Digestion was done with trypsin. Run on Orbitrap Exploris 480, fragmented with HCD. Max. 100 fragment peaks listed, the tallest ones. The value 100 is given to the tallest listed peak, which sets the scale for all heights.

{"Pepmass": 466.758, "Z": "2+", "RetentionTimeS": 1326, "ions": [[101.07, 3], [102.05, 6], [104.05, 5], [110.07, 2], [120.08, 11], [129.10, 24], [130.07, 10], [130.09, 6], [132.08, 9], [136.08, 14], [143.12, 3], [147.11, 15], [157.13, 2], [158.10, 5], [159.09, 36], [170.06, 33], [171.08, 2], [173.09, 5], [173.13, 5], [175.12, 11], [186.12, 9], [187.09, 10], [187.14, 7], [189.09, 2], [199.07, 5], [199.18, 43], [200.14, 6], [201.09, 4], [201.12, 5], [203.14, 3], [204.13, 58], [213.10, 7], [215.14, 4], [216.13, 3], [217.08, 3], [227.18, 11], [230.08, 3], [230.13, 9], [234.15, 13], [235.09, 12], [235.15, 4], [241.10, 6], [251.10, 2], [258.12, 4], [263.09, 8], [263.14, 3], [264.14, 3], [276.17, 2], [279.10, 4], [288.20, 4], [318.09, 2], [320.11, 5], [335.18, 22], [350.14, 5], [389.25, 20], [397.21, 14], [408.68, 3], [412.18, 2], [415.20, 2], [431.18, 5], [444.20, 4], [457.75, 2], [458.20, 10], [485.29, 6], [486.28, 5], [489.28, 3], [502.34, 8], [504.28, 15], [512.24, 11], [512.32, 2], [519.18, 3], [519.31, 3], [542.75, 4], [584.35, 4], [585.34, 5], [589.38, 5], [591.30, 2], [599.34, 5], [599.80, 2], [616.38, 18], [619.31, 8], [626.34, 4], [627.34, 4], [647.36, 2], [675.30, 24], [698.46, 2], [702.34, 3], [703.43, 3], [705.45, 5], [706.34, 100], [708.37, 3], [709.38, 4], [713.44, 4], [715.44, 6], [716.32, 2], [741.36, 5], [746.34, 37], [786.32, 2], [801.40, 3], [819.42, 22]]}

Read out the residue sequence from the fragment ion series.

For precursor m/z 466.758 and charge 2+: neutral mass 931.501 Da.

y ladder as read from the C-terminus, with water plus a proton (19.018) as the base:
y1 175.12: +156.10 = R
y2 276.17: +101.05 = T
y3 389.25: +113.08 = L/I
y4 504.28: +115.03 = D
y5 619.31: +115.03 = D
y6 706.34: +87.03 = S
y7 819.42: +113.08 = L/I
Difference between MH+ and the last y ion: 113.09 = L/I

The matched peptide reads LLSDDLTR and has a calculated mass of 931.497 Da. The steps do not tell L from I, so the letters chosen there are not shown by the ladders.

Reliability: firm
Ion assignments:
  175.12 y1
  276.17 y2
  389.25 y3
  504.28 y4
  619.31 y5
  706.34 y6
  819.42 y7
  227.18 b2
  199.18 a2
  457.75 prec-H2O^2+
  318.09 internal SDD
  431.18 internal LSDD
Apparently also in the isolation window: WAYDYSK/2 at m/z 466.71, with y1 147.11, y2 234.15, b2 258.12, y3 397.21, y4 512.24, y5 675.30, y6 746.34